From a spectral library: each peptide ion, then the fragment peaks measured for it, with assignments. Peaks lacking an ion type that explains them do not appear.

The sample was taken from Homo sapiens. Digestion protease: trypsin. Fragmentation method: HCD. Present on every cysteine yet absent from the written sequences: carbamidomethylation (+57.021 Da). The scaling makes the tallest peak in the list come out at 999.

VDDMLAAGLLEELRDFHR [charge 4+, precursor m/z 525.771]
175.119 463 y1
215.102 68 b2
243.134 73 internal-LE
330.130 167 b3
422.234 299 y6^2
459.248 354 y3
486.754 101 y7^2
551.281 703 y8^2
607.817 578 y9^2
608.324 581 y9^2 13C
692.871 999 y11^2
728.387 408 y12^2
Match probability: 99%

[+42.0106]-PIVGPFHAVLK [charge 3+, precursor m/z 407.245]
110.071 207 Imm-H
112.075 999 a1
120.081 34 Imm-F
127.086 20 internal-GP-CO
129.102 186 y1-H2O
130.086 156 y1-NH3
147.113 205 y1
155.081 32 internal-GP
157.097 18 internal-VG
171.111 17 internal-AV
185.164 146 internal-IV-CO
209.104 26 internal-HA
213.160 29 internal-IV
225.159 278 a2
235.143 45 b2-H2O
242.185 16 y2-H2O
253.154 152 b2
260.196 87 y2
270.183 14 internal-IVG
284.183 75 y5^2
308.170 37 internal-HAV
352.222 54 b3
359.263 22 y3
395.716 124 b7^2
401.220 13 internal-VGPF
409.245 126 b4
430.301 104 y4
431.233 149 b8^2
434.755 353 y8^2
480.768 48 b9^2
484.288 155 y9^2
540.832 37 y10^2
552.289 23 internal-PFHAV
567.360 107 y5
653.358 26 b6
714.429 59 y6
811.481 40 y7
868.502 227 y8
967.561 33 y9
Match probability: 99%

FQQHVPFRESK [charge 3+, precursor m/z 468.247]
110.072 172 Imm-H
120.081 999 Imm-F
129.102 82 y1-H2O
130.087 42 y1-NH3
147.113 51 y1
209.140 111 internal-HV-CO
234.145 90 y2
237.135 106 internal-HV
248.139 12 a2
259.108 75 b2-NH3
266.125 82 internal-QH
276.135 155 b2
365.193 66 internal-QHV
394.186 29 internal-QQH
401.233 14 internal-PFR
404.196 37 b3
513.258 51 a4
519.291 14 y4
530.275 43 internal-PFRE
541.253 125 b4
617.310 25 internal-PFRES
640.326 24 b5
666.360 52 y5
745.402 66 y6-H2O
746.387 82 y6-NH3
763.411 816 y6
862.482 95 y7
999.536 32 y8
Match probability: 99%

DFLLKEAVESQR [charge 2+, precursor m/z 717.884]
120.081 63 Imm-F
175.119 49 y1
233.165 176 internal-FL-CO
235.108 294 a2
242.186 113 internal-LK
261.160 248 internal-FL
263.103 629 b2
376.188 999 b3
390.211 389 y3
489.272 238 b4
519.255 272 y4
618.318 279 y5
689.362 422 y6
746.407 67 b6
818.403 973 y7
946.498 695 y8
1059.584 227 y9
Match probability: 99%